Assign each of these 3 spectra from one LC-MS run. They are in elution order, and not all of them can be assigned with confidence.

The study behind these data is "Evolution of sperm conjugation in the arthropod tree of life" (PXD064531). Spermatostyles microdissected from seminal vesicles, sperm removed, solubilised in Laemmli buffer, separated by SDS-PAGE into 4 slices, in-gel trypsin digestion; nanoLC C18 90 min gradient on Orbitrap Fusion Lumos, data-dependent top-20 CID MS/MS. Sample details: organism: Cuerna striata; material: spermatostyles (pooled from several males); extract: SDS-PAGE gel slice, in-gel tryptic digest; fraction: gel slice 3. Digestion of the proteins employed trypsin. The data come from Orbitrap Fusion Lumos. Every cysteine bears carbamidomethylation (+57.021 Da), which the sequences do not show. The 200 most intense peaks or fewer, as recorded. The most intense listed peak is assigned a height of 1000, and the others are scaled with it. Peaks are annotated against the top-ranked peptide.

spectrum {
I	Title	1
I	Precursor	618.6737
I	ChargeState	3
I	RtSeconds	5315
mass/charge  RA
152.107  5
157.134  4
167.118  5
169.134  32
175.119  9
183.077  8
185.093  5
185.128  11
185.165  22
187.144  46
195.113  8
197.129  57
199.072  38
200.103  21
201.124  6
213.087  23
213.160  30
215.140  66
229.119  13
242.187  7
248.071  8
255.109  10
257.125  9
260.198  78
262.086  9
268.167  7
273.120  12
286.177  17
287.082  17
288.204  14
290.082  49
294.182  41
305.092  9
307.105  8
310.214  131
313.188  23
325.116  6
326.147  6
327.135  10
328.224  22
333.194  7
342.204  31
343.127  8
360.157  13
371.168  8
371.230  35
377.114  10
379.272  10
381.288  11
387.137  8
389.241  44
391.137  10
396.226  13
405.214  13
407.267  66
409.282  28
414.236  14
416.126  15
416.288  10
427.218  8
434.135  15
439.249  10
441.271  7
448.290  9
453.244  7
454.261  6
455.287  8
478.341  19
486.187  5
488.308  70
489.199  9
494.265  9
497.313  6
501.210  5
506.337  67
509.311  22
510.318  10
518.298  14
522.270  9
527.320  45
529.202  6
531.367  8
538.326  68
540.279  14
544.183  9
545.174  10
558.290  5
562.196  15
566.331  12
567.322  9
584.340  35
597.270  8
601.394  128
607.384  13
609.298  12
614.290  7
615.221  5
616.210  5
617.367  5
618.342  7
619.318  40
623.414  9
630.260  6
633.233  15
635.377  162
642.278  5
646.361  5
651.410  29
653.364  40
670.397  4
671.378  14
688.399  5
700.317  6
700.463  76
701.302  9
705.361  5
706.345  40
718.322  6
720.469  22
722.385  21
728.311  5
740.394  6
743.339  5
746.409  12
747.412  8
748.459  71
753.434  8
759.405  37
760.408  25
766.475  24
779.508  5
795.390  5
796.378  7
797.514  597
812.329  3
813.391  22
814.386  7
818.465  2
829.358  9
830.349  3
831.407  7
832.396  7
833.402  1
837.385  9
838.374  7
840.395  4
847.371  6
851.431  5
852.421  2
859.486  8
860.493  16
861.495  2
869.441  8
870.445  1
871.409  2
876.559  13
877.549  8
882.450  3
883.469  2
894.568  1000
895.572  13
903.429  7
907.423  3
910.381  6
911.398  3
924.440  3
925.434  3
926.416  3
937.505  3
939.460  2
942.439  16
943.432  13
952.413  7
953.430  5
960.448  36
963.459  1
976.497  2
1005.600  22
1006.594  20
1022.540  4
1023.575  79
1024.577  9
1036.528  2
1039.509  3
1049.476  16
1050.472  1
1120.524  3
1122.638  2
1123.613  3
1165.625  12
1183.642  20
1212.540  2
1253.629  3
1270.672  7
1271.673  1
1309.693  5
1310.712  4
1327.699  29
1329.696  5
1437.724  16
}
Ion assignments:
157.134  IA-28 internal
167.118  PP-28 internal
185.128  IA internal
185.165  VL-28 internal
187.144  a2
195.113  PP internal
197.129  b2-18
200.103  AQ internal
201.124  VE-28 internal
213.160  VL internal
215.140  b2
229.119  VE internal
242.187  y2-18
248.071  SC internal
255.109  QGS-18 internal
257.125  AQG internal
260.198  y2
262.086  CE-28 internal
268.167  TIA-18 internal
273.120  QGS internal
286.177  TIA internal
287.082  GSC-18 internal
290.082  CE internal
294.182  PPV internal
305.092  GSC internal
310.214  b3-18
313.188  IAQ internal
328.224  b3
342.204  LVE internal
371.230  y3-18
377.114  SCE internal
387.137  CEP internal
389.241  y3
407.267  PPVL internal
409.282  PVLV internal
414.236  TIAQ internal
434.135  GSCE internal
441.271  VLVE internal
455.287  LVEL internal
488.308  y4
506.337  PPVLV internal
509.311  b5-18
510.318  b5-18 M+1
527.320  b5
538.326  PVLVE internal
566.331  b6-18
584.340  b6
601.394  y5
635.377  PPVLVE internal
651.410  PVLVEL internal
653.364  b7-18
671.378  b7
700.463  y6
779.508  y7-18
797.514  y7
813.391  b8-18
831.407  b8
876.559  y8-18
877.549  y8-17
894.568  y8
895.572  y8 M+1
942.439  b9-18
960.448  b9
1005.600  y9-18
1165.625  y10-18
1183.642  y10
1253.629  b12
1270.672  y11
1271.673  y11 M+1
1309.693  y12-18
1327.699  y12
Top hit: LTIAQGSCEPPVLVELK (prob. 0.99)
Calculated monoisotopic mass: 1852.9968 Da | Observed mass: 1852.999 Da | Peptide ends: one end was not made by the enzyme

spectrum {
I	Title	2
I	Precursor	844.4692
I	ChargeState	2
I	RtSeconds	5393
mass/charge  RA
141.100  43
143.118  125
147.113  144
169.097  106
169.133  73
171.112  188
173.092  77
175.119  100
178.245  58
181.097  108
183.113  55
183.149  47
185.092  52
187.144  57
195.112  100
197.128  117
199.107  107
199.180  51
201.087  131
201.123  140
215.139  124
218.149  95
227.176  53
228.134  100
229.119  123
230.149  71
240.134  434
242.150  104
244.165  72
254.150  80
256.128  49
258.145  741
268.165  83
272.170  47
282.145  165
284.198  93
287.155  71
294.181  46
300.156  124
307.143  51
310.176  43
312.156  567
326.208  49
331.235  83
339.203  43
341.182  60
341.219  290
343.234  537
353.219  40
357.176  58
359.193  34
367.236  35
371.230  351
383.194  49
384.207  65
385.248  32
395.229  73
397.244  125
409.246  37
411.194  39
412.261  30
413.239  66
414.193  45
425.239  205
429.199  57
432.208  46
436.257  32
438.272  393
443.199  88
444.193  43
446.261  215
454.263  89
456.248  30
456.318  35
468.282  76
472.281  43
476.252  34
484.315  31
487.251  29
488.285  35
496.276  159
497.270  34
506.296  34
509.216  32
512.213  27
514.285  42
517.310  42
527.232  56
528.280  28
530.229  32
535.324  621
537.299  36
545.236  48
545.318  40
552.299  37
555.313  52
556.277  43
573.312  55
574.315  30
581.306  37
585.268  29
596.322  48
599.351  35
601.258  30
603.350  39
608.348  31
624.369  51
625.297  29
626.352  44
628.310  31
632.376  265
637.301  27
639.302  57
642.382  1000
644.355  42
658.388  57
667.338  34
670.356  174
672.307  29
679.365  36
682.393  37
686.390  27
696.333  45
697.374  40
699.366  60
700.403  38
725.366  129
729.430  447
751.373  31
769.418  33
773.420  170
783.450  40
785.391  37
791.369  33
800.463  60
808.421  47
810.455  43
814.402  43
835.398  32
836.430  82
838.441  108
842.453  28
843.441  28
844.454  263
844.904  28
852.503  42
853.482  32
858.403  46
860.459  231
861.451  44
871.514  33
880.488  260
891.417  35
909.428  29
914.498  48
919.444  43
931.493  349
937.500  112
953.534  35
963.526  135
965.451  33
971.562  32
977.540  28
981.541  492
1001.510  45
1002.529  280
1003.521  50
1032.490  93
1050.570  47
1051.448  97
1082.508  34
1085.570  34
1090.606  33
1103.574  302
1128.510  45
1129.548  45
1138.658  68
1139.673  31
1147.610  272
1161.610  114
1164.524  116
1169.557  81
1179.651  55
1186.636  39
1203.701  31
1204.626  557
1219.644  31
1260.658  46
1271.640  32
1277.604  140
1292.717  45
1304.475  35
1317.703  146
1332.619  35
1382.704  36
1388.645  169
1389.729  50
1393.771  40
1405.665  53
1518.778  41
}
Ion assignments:
147.113  y1
183.113  b2-18
201.123  b2
218.149  y2
230.149  a3
240.134  b3-18
258.145  b3
284.198  GLI internal
300.156  DIA internal
312.156  PVD internal
331.235  y3
343.234  a4
353.219  b4-18
371.230  b4
425.239  PVDI internal
443.199  MPVD internal
446.261  y4
456.318  a5
484.315  b5
496.276  PVDIA internal
552.299  y11^2+
624.369  y6-18
642.382  y6
773.420  y7
842.453  y8-18
860.459  y8
931.493  y9
1002.529  y10
1085.570  y11-18
1103.574  y11
1204.626  y12
1317.703  y13
Top hit: ISGLITTAASMPVDIAK (prob. 0.99)
Calculated monoisotopic mass: 1686.9226 Da | Observed mass: 1686.924 Da | Peptide ends: one end was not made by the enzyme

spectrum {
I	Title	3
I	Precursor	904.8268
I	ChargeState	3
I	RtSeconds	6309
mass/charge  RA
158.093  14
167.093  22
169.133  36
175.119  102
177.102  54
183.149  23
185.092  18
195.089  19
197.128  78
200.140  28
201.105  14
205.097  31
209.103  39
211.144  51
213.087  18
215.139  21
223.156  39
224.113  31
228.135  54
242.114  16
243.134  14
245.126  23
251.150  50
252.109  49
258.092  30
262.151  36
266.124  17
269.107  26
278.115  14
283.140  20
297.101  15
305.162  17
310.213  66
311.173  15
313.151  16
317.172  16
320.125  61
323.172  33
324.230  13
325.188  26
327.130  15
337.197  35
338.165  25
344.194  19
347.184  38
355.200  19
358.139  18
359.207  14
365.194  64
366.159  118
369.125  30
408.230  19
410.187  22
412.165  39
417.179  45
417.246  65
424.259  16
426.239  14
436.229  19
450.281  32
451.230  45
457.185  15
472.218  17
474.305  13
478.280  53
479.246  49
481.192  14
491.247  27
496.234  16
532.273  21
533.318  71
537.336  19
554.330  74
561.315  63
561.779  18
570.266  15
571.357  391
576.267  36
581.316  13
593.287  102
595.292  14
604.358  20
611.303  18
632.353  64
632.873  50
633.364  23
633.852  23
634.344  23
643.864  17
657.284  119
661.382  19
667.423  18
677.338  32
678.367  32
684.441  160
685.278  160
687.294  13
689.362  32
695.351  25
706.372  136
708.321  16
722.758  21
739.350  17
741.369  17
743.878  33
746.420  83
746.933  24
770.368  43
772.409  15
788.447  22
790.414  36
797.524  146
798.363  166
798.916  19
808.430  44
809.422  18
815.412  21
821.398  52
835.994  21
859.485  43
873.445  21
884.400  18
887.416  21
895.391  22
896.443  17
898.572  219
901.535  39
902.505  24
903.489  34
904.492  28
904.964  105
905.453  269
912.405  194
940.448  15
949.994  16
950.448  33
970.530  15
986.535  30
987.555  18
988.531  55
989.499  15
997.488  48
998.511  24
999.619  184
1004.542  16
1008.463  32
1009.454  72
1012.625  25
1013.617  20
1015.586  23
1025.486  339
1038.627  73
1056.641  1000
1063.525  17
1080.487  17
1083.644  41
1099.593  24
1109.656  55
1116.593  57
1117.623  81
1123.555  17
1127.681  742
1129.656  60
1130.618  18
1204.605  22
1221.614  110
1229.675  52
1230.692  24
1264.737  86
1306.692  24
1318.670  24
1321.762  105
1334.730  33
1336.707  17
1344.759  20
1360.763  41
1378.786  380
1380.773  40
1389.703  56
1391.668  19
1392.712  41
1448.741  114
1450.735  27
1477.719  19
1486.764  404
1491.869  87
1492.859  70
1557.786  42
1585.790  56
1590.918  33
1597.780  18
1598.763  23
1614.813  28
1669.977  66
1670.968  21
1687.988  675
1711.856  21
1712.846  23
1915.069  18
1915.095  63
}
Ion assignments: none made
Top hit: no reliable match
Observed mass: 2711.459 Da